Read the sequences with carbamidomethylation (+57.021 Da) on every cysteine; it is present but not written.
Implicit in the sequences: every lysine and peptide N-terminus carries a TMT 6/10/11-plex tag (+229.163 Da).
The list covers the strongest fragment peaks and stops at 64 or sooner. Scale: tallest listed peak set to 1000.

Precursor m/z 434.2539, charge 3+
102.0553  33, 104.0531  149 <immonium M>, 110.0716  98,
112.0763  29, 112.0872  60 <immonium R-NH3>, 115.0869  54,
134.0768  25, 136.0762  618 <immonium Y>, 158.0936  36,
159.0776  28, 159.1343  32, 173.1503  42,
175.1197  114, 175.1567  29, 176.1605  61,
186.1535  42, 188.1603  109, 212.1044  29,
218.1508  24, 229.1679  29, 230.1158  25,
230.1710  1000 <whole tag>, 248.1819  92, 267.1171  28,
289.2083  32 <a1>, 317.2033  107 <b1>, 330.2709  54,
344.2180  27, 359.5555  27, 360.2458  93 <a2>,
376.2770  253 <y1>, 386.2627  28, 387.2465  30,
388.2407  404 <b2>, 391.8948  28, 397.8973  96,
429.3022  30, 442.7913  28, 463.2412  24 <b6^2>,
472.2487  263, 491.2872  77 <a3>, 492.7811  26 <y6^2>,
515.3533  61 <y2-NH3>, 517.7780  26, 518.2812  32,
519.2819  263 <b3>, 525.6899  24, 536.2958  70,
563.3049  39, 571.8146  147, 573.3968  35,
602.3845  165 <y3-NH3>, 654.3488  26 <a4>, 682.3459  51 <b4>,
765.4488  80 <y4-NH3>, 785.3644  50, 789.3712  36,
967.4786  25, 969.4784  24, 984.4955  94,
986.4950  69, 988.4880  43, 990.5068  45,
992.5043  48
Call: SAMYSRK
Certainty: probable, 95%
Alternative assignments: none
Chemical formula: C51[13C]8H99N13[15N]2O15S
Bonds covered: 5 of 6
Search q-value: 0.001
From protein: Large ribosomal subunit protein eL6 (Rpl6, P47911)
Location: 67-73
Protein's organism: Mus musculus

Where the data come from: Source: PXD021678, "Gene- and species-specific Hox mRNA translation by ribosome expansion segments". Material from Mus musculus was analysed. The sample: strain: C3H/10T1/2; material: cell lysate; extract: 4xS1m aptamer RNA pulldown, RNase A eluate. The protease here was trypsin. Mass spectrometer: LTQ Orbitrap Elite. Fragmentation method: HCD.